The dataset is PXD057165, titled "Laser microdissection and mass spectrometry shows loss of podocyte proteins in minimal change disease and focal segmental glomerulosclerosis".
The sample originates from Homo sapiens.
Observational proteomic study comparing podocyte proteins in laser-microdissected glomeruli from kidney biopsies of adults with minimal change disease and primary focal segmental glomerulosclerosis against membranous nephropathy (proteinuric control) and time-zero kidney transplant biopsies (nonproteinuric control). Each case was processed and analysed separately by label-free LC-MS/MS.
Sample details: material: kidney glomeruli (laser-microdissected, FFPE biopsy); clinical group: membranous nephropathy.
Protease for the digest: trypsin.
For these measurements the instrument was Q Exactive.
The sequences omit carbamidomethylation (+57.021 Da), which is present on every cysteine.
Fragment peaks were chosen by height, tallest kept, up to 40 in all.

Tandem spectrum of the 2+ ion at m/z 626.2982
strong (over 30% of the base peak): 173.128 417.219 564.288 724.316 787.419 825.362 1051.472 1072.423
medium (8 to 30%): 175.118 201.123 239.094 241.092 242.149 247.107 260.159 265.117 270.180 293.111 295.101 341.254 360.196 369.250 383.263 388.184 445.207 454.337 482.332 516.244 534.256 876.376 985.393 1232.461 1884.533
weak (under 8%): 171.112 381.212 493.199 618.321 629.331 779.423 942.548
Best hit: TVGSDTFYSFK
Reliability: 60%
Explained peaks: 173.128 is a2 | 201.123 is b2 | 381.212 is y3 | 388.184 is y6-NH3^2 | 445.207 is y7-H2O^2 | 1051.472 is y9